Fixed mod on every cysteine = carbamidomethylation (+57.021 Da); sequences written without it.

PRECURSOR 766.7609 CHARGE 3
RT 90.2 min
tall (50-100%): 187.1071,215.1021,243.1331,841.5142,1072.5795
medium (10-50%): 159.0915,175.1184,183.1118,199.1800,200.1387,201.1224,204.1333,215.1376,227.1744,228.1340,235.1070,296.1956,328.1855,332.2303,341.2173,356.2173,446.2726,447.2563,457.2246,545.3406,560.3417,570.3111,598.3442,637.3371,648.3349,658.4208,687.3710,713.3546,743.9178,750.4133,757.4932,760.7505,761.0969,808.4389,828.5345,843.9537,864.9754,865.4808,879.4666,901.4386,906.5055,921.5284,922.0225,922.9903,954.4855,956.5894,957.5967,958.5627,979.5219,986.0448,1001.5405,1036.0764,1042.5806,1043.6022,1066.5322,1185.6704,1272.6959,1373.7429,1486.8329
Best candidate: DVLEILELTSLACPAILDKGK (prob. 99%)
Molecular formula: C102H176N24O33S
Theoretical neutral mass: 2297.2552 Da
Error: +2.4 ppm
Bond coverage: 16 of 20
Protein: Cytokine-like nuclear factor N-PAC (100115847, A0A7M7G5L3)
Protein's organism: Nasonia vitripennis
Peak annotations: {"a2+": 187.1071, "b2+": 215.1021, "int LE": 243.1331, "y8+": 841.5142, "y10+": 1072.5795, "y9+": 1001.5405, "b4+": 457.2246, "y15++": 808.4389, "b3+": 328.1855, "int LEI": 356.2173, "int LT": 215.1376, "y16++ iso1": 865.4808, "y13+": 1373.7429, "y12+": 1272.6959, "y16++": 864.9754, "y17++ iso1": 922.0225, "y5+": 560.3417, "y14++": 743.9178, "y11+": 1185.6704, "y2+": 204.1333, "y14+": 1486.8329, "y17++": 921.5284, "y18++": 986.0448, "int SL-H2O": 183.1118, "y4+": 447.2563, "int IL-CO": 199.1800, "y3+": 332.2303, "int IL": 227.1744, "y13++": 687.3710, "int SL": 201.1224, "y19++": 1042.5806, "b5+": 570.3111, "p-H2O+++": 760.7505}

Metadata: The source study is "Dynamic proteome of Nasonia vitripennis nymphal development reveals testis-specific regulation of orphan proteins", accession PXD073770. The sample is from Nasonia vitripennis. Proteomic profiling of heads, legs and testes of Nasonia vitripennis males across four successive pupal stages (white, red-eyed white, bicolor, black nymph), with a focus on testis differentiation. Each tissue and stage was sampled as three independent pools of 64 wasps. Protein cleavage by trypsin. The measurements were made on Q Exactive HF.